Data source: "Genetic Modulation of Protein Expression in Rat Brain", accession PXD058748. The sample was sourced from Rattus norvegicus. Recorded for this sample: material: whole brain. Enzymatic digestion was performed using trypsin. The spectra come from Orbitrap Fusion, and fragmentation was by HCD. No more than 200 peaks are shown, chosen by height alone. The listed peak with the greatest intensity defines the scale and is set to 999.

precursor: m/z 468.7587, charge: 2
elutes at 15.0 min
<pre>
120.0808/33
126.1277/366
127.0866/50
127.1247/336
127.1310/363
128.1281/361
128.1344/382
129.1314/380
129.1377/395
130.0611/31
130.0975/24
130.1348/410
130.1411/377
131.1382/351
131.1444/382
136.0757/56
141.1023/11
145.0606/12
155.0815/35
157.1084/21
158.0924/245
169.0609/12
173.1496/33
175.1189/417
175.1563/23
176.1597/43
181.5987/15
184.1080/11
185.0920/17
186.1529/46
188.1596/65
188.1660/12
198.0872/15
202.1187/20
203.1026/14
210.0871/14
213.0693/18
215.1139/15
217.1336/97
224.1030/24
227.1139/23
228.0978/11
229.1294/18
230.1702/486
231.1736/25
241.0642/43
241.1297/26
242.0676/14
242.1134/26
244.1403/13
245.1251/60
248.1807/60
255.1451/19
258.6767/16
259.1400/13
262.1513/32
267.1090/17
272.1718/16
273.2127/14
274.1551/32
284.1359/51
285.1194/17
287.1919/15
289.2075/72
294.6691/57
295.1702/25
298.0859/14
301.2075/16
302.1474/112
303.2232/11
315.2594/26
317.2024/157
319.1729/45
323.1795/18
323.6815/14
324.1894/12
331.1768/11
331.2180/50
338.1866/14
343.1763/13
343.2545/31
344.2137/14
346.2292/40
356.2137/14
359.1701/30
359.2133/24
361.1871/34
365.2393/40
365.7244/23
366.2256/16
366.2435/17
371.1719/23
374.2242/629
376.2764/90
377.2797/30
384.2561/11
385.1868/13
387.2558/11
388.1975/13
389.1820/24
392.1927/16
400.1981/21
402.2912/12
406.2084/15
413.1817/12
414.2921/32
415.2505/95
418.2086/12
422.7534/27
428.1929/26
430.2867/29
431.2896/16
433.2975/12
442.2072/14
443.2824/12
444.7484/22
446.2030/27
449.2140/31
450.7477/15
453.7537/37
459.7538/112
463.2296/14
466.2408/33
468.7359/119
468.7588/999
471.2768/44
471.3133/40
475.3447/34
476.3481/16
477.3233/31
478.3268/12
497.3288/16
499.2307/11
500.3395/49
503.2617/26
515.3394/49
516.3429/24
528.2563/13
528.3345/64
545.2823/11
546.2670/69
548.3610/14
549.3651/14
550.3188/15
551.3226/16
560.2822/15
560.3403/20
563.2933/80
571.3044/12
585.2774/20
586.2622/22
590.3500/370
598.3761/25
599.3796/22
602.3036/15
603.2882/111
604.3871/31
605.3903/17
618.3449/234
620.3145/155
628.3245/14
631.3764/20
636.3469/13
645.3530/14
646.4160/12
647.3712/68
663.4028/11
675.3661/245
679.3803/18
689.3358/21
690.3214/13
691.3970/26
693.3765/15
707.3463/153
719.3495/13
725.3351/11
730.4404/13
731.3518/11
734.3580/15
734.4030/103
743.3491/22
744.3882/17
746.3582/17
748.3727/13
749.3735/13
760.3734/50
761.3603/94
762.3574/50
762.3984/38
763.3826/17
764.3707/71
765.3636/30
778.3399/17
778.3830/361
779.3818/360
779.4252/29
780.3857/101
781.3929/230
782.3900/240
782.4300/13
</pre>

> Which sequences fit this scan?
{"(tmt)-SGPFGSR": 0.98}

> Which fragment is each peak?
m/z 120.0808: immonium F
m/z 126.1277: reporter ion
m/z 127.0866: int(GP-CO)
m/z 127.1247: reporter ion
m/z 127.1310: reporter ion
m/z 128.1281: reporter ion
m/z 128.1344: reporter ion
m/z 129.1314: reporter ion
m/z 129.1377: reporter ion
m/z 130.1348: reporter ion
m/z 130.1411: reporter ion
m/z 131.1382: reporter ion
m/z 131.1444: reporter ion
m/z 145.0606: int(GS)
m/z 155.0815: int(GP)
m/z 157.1084: y1-H2O
m/z 158.0924: y1-NH3
m/z 175.1189: y1
m/z 230.1702: tag ion
m/z 231.1736: tag ion isotope
m/z 244.1403: y2-H2O
m/z 245.1251: y2-NH3
m/z 262.1513: y2
m/z 289.2075: a1
m/z 302.1474: y3-NH3
m/z 317.2024: b1
m/z 319.1729: y3
m/z 346.2292: a2
m/z 356.2137: b2-H2O
m/z 359.1701: int(GPFG)
m/z 374.2242: b2
m/z 389.1820: int(PFGS)
m/z 443.2824: a3
m/z 449.2140: y4-NH3
m/z 459.7538: parent-H2O^2+
m/z 466.2408: y4
m/z 468.7588: parent^2+
m/z 471.2768: b3
m/z 545.2823: y5-H2O
m/z 546.2670: y5-NH3
m/z 563.2933: y5
m/z 590.3500: a4
m/z 602.3036: y6-H2O
m/z 603.2882: y6-NH3
m/z 618.3449: b4
m/z 620.3145: y6
m/z 647.3712: a5
m/z 675.3661: b5
m/z 734.4030: a6
m/z 744.3882: b6-H2O
m/z 762.3984: b6

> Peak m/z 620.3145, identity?
m/z 620.3145: y6, the last 6 residues (GPFGSR), charge 1+.

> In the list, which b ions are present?
b1, b2, b3, b4, b5 and b6.